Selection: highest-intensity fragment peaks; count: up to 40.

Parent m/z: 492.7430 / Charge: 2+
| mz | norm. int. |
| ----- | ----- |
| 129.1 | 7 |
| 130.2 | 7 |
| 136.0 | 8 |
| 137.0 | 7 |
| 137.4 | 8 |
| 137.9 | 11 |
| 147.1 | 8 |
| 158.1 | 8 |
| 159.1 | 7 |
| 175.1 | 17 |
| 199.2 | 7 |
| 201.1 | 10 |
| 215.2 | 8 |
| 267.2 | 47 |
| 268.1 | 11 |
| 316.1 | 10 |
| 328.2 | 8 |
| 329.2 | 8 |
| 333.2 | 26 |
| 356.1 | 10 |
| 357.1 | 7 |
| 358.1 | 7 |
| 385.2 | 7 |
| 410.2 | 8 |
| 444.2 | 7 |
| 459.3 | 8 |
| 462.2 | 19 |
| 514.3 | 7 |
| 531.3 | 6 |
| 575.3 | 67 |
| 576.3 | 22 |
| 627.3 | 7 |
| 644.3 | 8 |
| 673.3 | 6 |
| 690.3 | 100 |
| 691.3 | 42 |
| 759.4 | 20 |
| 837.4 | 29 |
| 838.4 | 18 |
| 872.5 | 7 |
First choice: FFDLETGR
Est. probability: 99%
Formula: C45H65N11O14 | Calculated monoisotopic mass: 983.4712 Da | Mass error: +0.2 ppm | Explained intensity: 68% | Bond coverage: 6 of 7 | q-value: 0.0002 | Species: Trichodesmium erythraeum | Order not fixed by the main ion series: T6-G7
Peak identities:
y6 690.3
y5 575.3
a2 267.2
y6+i 691.3
y7 837.4
y3 333.2
y5+i 576.3
y4 462.2
y7+i 838.4
y1 175.1
y3-NH3 316.1
b3 410.2
y1-NH3 158.1
y2-NH3 215.2
y4-H2O 444.2
y6-NH3 673.3

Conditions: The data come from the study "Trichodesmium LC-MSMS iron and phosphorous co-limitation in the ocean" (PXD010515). The sample under study is from Trichodesmium erythraeum IMS101. Conditions of this sample: strain: IMS101. The digest was prepared with trypsin. MS used: Orbitrap Fusion. Fragment m/z values are accurate only to about 0.5.